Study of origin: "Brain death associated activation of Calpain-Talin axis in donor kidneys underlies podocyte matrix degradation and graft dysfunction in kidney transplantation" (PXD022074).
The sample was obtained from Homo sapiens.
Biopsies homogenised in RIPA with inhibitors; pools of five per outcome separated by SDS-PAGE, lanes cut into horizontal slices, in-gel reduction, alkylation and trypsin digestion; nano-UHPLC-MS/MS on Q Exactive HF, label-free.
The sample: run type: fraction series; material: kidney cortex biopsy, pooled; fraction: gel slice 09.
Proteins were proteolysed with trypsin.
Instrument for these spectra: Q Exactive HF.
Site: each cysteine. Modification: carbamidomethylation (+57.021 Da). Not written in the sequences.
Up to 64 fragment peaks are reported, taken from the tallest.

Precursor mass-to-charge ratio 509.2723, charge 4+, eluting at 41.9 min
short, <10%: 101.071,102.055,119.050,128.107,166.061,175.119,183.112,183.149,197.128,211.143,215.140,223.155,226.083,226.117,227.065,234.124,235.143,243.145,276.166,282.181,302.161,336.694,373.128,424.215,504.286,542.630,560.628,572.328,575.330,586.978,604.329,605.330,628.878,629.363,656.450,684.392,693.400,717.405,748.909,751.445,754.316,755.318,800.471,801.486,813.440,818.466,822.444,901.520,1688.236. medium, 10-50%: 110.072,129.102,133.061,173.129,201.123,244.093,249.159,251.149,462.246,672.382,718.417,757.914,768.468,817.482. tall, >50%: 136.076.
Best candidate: YIDQEELNKTKPIWTR 99%
Precursor mass error: +0.9 ppm | Share of listed intensity explained: 55% | Backbone bonds with an ion: 10 of 15 | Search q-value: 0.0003
Fragment matches: imm Y = 136.076; y5 = 672.382; a2 = 249.159; y3 = 462.246; DQ internal = 244.093; y12++ = 757.914; y1 = 175.119; y5++ = 336.694; y7 = 901.520; y6 = 800.471; PI-CO internal = 183.149; y4 = 575.330; imm E = 102.055; y12-H2O++ = 748.909; PI internal = 211.143; y11++ = 693.400; y10++ = 628.878; y11-H2O++ = 684.392; y13-NH3++ = 813.440; y2 = 276.166; b14+++ = 586.978; NK internal = 243.145; imm Q = 101.071